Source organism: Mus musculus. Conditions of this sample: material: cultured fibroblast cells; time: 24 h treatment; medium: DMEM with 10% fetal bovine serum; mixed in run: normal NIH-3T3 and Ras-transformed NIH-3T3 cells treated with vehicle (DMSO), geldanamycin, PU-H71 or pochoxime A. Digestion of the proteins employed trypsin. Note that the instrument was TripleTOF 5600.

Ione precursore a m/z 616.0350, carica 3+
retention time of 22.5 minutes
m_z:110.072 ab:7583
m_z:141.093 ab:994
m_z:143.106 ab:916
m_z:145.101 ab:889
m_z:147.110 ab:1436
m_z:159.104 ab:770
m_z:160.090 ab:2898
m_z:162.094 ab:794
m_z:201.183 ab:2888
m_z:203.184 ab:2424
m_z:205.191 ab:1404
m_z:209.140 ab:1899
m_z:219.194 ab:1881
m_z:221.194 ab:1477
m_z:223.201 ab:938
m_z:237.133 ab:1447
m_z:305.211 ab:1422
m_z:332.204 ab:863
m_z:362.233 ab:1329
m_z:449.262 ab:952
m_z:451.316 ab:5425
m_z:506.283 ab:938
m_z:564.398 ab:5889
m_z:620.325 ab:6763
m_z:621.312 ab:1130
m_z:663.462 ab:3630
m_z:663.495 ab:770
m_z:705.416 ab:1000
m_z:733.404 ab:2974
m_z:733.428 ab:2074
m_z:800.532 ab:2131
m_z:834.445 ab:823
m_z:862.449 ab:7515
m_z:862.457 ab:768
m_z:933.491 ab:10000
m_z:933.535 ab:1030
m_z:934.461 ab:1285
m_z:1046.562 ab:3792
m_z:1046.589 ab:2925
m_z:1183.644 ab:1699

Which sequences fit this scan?
#1 [+304.2054]-GSGNLEAIHVIK[+304.2054] (very strong)

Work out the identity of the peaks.
451.316 = y1 +K[+304.2054] | 564.398 = y2 +I | 663.462 = y3 +V | 800.532 = y4 +H | 362.233 = b1 +[+304.2054]-G | 449.262 = b2 +S | 506.283 = b3 +G | 620.325 = b4 +N | 733.404 = b5 +L | 862.457 = b6 +E | 933.491 = b7 +A | 1046.589 = b8 +I | 1183.644 = b9 +H | 705.416 = a5 | 209.140 = int HV-CO | 237.133 = int HV | 110.072 = imm(H) | 305.211 = intact tag